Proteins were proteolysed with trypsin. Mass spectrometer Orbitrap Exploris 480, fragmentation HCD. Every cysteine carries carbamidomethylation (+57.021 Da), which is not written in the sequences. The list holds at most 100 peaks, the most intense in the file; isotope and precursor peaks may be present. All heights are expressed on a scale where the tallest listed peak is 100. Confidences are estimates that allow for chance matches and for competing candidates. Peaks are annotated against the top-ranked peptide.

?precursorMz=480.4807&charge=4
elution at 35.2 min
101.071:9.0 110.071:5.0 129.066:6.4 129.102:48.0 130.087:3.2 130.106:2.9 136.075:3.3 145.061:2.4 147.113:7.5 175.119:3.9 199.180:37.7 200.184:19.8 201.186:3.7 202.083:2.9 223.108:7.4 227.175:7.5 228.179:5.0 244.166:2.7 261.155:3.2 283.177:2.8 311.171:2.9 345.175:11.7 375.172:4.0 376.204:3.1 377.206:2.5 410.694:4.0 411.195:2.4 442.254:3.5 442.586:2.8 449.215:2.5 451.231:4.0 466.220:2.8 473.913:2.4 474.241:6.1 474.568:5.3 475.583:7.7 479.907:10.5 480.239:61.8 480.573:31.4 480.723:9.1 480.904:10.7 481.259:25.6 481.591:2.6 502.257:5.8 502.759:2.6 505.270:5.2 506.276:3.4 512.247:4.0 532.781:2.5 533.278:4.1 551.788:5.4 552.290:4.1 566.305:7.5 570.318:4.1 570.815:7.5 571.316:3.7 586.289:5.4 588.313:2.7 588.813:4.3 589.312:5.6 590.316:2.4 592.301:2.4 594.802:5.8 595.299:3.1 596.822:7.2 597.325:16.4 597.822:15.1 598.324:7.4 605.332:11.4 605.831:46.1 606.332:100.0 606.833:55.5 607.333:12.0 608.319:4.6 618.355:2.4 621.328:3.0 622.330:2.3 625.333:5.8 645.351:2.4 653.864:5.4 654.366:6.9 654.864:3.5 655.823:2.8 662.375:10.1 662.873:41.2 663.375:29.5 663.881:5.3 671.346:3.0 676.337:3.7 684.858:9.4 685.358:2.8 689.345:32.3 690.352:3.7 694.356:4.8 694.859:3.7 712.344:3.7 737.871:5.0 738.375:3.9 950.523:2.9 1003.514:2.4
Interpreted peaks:
| m/z | ion |
|---|---|
| 175.12 | y1 |
| 712.34 | y6 |
| 1003.51 | y8 |
| 502.26 | y8++ |
| 551.79 | y9++ |
| 694.36 | y12++ |
| 737.87 | y13++ |
| 129.07 | b2 |
| 101.07 | a2 |
| 110.07 | immonium H |
| 136.08 | immonium Y |
| 502.76 | y8++ isotope |
| 552.29 | y9++ isotope |
| 694.86 | y12++ isotope |
| 738.38 | y13++ isotope |
Sequences that fit: {"AGDSNSGDIVYKGTHNQR": "90%"}
Modifications: none | Theoretical neutral mass: 1917.8929 Da | Intensity explained: 7% | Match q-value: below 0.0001 | Protein: TonB-dependent receptor (DWX27_16270, A0AAQ0LKZ7) | Species: Bacteroides intestinalis | Residues whose order the peaks leave open: A1-G2, D3-N5, G7-I9, Y11-K12, G13-Q17